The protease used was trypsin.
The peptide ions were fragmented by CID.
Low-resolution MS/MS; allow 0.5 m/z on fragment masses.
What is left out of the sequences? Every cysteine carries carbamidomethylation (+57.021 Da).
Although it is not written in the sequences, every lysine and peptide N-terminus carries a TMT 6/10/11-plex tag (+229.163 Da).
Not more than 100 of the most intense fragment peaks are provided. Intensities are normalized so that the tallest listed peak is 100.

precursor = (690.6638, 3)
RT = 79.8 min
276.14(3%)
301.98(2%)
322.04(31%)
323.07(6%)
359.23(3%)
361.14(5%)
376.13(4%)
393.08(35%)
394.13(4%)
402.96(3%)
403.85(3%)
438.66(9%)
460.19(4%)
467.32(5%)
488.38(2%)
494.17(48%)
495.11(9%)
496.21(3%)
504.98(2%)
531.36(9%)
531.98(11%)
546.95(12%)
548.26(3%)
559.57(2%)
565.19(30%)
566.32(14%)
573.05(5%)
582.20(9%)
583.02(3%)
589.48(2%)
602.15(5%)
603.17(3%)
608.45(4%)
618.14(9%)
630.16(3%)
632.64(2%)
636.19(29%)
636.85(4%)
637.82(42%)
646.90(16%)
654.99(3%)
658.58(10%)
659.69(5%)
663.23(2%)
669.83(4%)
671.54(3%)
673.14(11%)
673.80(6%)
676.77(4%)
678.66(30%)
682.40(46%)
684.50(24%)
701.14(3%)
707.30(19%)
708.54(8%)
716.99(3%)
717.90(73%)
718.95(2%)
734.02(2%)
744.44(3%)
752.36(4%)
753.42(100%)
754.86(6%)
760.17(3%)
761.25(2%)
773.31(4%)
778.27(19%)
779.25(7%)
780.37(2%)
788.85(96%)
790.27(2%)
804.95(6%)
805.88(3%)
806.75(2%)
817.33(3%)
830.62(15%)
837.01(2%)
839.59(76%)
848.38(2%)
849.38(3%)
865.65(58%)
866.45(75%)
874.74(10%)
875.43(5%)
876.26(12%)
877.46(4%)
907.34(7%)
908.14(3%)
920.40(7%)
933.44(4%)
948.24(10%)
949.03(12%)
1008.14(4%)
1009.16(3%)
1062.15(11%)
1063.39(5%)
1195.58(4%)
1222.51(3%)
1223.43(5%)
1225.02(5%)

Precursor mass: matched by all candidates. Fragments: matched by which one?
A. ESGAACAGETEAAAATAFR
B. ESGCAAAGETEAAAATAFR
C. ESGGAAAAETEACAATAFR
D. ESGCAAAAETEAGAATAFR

B, ESGCAAAGETEAAAATAFR.

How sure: near certain
Matched peaks: 322.04 = y2, 393.08 = y3, 494.17 = y4, 565.19 = y5, 636.19 = y6, 707.30 = y7, 778.27 = y8, 907.34 = y9, 359.23 = b1, 663.23 = b4, 876.26 = b7, 438.66 = b7++, 933.44 = b8, 531.98 = b9++, 582.20 = b10++, 646.90 = b11++, 682.40 = b12++, 717.90 = b13++, 753.42 = b14++, 788.85 = b15++, 839.59 = b16++, 874.74 = b17++, 948.24 = b18++, 618.14 = y6-H2O, 637.82 = b11-H2O++, 673.14 = b12-H2O++, 684.50 = parent-H2O+++, 394.13 = y3 iso1, 495.11 = y4 iso1, 566.32 = y5 iso1, 779.25 = y8 iso1